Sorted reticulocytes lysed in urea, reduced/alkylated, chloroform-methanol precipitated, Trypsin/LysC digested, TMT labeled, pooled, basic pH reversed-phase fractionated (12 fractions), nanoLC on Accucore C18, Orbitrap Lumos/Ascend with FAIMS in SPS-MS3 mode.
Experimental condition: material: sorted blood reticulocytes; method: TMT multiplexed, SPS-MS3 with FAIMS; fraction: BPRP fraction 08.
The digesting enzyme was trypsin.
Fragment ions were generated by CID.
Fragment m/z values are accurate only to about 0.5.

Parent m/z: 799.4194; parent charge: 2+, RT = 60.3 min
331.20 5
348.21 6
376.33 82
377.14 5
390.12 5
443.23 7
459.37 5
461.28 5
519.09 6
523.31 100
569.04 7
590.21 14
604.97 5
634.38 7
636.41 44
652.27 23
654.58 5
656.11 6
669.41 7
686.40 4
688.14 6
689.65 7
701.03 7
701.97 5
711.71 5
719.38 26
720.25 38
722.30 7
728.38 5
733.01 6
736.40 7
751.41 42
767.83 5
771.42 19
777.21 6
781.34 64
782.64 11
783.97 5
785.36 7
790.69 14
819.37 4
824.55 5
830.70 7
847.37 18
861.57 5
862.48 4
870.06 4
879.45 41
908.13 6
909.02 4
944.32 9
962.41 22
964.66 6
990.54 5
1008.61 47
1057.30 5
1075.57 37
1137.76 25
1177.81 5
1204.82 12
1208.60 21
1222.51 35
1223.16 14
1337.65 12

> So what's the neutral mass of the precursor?
Using (m/z − 1.00728) × 2, the mass is 1596.824 Da.

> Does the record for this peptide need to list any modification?
Yes, the peptide is modified: a TMT 6/10/11-plex tag on K11.

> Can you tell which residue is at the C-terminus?
Lysine (K).

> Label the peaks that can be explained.
| m/z | ion |
|---|---|
| 376.33 | y1 +K[TMT6plex] |
| 523.31 | y2 +F |
| 636.41 | y3 +L |
| 751.41 | y4 +D |
| 879.45 | y5 +Q |
| 1008.61 | y6 +E |
| 1137.76 | y7 +E |
| 1208.60 | y8 +A |
| 604.97 | y8^2 |
| 1337.65 | y9 +E |
| 669.41 | y9^2 |
| 390.12 | b3 +LFE |
| 461.28 | b4 +A |
| 590.21 | b5 +E |
| 719.38 | b6 +E |
| 847.37 | b7 +Q |
| 962.41 | b8 +D |
| 1075.57 | b9 +L |
| 1222.51 | b10 +F |
| 861.57 | y5-18 |
| 990.54 | y6-18 |
| 443.23 | b4-18 |
| 944.32 | b8-18 |
| 819.37 | a7 |
| 790.69 | precursor-18^2 |
| 377.14 | y1 isotope |

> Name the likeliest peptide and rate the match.
LFEAEEQDLFK[TMT6plex]
Confidence: 99%

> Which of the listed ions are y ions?
y1, y2, y3, y4, y5, y6, y7, y8 and y9.

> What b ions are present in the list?
b3, b4, b5, b6, b7, b8, b9 and b10.

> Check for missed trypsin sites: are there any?
The peptide contains none.